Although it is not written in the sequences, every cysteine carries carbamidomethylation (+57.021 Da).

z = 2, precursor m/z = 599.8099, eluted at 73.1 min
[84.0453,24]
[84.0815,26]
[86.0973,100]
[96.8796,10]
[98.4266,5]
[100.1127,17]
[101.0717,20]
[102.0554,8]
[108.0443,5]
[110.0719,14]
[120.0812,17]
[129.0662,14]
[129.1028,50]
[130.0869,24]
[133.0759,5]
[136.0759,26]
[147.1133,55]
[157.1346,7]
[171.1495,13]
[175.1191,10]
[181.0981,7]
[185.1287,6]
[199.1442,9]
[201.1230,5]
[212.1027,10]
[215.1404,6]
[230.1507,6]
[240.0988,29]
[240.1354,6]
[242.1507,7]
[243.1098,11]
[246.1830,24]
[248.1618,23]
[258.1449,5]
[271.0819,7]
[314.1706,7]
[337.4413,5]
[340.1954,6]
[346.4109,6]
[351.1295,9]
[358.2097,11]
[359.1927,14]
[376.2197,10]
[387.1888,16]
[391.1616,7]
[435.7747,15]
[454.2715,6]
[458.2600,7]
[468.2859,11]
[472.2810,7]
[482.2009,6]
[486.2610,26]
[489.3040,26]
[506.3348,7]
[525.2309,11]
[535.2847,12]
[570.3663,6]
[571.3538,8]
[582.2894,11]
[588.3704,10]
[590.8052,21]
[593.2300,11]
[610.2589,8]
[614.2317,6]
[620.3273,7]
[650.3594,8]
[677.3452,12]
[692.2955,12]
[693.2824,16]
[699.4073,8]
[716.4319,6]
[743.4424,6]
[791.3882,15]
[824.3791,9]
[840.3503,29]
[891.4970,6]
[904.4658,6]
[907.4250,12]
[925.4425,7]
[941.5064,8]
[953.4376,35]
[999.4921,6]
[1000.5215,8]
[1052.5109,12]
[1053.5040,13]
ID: EYREDFIVK (0.95)
Modified residues: none; Elemental formula: C55H83N13O17; Error: +1.9 ppm; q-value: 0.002; Source protein: Elongator complex protein 3 (ELP3, Q02908); Taxon: Saccharomyces cerevisiae; Residues whose order the peaks leave open: Y2-D5
Ions assigned:
- y1, 147.11
- y2, 246.18
- y4, 506.33
- y8^2, 535.28
- b5, 693.28
- b6, 840.35
- b7, 953.44
- b8, 1052.51
- y1-18, 129.10
- y1-17, 130.09
- y4-17, 489.30
- a1, 102.06
- a7, 925.44
- p-18^2, 590.81
- immonium E-18, 84.05
- immonium K-17, 84.08
- immonium L/I, 86.10
- immonium F, 120.08
- immonium Y, 136.08

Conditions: Origin (species): Saccharomyces cerevisiae. Sample conditions: treatment: anti-FLAG pull-down (bait Xrn1-FLAG); extract: SDS-PAGE in-gel tryptic digest. The sample was digested using trypsin. Acquisition details: instrument Q Exactive, fragmentation HCD.